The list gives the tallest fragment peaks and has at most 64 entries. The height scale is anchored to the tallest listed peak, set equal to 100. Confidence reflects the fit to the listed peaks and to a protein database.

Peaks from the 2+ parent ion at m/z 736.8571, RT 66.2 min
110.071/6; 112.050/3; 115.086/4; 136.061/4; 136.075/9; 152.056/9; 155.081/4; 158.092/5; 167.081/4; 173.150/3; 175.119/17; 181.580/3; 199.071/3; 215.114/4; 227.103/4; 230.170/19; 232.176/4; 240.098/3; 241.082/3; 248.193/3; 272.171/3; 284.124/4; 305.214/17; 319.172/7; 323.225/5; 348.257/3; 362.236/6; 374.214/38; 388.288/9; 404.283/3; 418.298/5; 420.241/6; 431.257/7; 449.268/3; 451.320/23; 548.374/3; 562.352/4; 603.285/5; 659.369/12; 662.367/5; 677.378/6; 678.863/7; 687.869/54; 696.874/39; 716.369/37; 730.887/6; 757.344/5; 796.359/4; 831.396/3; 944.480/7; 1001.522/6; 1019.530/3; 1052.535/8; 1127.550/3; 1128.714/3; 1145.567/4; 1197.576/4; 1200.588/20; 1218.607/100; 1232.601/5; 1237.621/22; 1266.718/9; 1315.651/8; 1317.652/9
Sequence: (+304.21)-GS(+79.97)LDLGGDAAGR
Probability correct: 99%
Formula: C51[13C]7H99N16[15N]2O24P
Calculated monoisotopic mass: 1471.6993 Da
Matched intensity: 34%
Bonds covered: 7 of 11
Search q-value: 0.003
Protein: Heterogeneous nuclear ribonucleoprotein U (Hnrnpu, Q8VEK3)
Location: 57-68
Organism: Mus musculus
Peptide ends: one end was not made by the enzyme
Order taken from the database: G6-D8, A9-G11
Fragment matches:
  175.119 y_1
  374.214 y_4
  603.285 y_7
  716.369 y_8
  831.396 y_9
  944.480 y_10
  362.236 b_1
  757.344 b_4
  158.092 y_1-NH3
  215.114 y_2-NH3
  431.257 b_2-H3PO4
  659.369 b_4-H3PO4
  1001.522 b_8-H3PO4
  687.869 parent-H3PO4++
  305.214 tag ion

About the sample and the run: Taxon: Mus musculus. Sample details: material: chondrocytes; extract: phosphopeptide enriched (Fe-NTA); fraction: 09. Digestion of the proteins employed trypsin. Data were collected on Orbitrap Fusion Lumos.